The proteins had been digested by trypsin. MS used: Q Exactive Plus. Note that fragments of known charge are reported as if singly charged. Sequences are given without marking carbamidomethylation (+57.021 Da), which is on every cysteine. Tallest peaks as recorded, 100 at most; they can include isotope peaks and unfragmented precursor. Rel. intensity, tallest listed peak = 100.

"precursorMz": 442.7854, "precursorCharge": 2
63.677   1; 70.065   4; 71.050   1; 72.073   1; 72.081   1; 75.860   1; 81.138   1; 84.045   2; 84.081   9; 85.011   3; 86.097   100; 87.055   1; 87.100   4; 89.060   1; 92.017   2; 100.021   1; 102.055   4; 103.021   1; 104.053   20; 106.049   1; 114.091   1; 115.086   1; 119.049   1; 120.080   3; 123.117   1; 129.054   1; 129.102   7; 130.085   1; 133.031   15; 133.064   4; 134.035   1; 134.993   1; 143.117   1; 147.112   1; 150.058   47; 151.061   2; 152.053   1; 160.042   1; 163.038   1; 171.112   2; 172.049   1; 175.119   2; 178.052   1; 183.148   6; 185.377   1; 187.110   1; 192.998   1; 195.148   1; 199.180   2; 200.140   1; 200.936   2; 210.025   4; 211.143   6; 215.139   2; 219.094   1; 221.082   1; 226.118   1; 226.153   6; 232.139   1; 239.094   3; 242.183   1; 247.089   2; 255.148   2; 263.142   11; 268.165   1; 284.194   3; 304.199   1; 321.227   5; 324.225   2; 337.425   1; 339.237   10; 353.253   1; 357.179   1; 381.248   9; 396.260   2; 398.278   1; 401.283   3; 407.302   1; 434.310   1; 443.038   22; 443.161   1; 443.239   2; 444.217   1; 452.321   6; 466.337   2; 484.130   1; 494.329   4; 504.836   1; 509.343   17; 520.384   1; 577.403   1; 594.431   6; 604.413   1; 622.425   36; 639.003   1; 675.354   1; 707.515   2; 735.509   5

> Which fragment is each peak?
y1 150.058
y2 263.142
b2 226.153
b3 339.237
b4 452.321
b5 509.343
b6 622.425
b7 735.509
b3-H2O 321.227
b4-H2O 434.310
b6-H2O 604.413
a6 594.431
a7 707.515
int IG-CO 143.117
int IG 171.112
int PI-CO 183.148
int PI 211.143
int IIG 284.194
int PII 324.225
int PIIG 381.248
int PIIGI 494.329
P immonium 70.065
K-NH3 immonium 84.081
L/I immonium 86.097
M immonium 104.053
L/I immonium iso1 87.100
y1 iso1 151.061

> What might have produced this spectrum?
1. KPIIGILM, 99%

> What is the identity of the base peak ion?
m/z 86.097 is L/I immonium: the immonium ion of leucine or isoleucine.

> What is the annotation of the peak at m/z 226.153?
Peak m/z 226.153 -> b2: the first 2 residues (KP), charge 1+.

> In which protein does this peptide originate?
Gamma-glutamyl hydrolase (GGH, Q92820), residues 33 to 40.

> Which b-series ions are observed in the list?
b2, b3, b4, b5, b6 and b7.